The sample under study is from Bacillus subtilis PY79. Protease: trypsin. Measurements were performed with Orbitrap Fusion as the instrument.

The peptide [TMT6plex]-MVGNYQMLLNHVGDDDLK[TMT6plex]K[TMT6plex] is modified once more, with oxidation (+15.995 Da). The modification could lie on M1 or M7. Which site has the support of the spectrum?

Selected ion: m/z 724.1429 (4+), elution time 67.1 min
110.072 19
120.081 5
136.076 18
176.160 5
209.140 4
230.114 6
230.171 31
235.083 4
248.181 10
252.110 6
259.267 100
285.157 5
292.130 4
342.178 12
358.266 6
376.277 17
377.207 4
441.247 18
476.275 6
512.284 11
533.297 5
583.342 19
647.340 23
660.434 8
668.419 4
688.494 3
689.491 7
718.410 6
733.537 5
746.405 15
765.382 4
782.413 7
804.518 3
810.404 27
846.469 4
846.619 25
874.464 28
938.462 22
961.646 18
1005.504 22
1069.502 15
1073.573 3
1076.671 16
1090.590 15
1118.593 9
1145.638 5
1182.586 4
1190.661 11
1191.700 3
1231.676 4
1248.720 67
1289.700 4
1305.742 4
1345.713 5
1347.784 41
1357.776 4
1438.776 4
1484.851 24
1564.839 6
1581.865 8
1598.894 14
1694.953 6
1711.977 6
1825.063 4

The observation of b4 at 647.340, b5 at 810.404 and b6 at 938.462 is consistent with M1 and inconsistent with M7. [TMT6plex]-M[Oxidation]VGNYQMLLNHVGDDDLK[TMT6plex]K[TMT6plex], with M1 as the site.

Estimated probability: 99%
Peak identities: 376.28 -> y1, 733.54 -> y2, 846.62 -> y3, 961.65 -> y4, 1076.67 -> y5, 1191.70 -> y6, 1248.72 -> y7, 1347.78 -> y8, 1484.85 -> y9, 1598.89 -> y10, 1711.98 -> y11, 1825.06 -> y12, 377.21 -> b1, 476.28 -> b2, 533.30 -> b3, 647.34 -> b4, 810.40 -> b5, 938.46 -> b6, 1069.50 -> b7, 1182.59 -> b8, 358.27 -> y1-H2O, 1581.87 -> y10-NH3, 1694.95 -> y11-NH3, 583.34 -> b4-CH4SO, 746.41 -> b5-CH4SO, 874.46 -> b6-CH4SO, 1005.50 -> b7-CH4SO, 1118.59 -> b8-CH4SO, 1231.68 -> b9-CH4SO, 1345.71 -> b10-CH4SO, 765.38 -> b11-NH3^2, 782.41 -> a5, 252.11 -> int(NH), 292.13 -> int(YQ), 110.07 -> Imm-H, 136.08 -> Imm-Y, 230.17 -> cleaved tag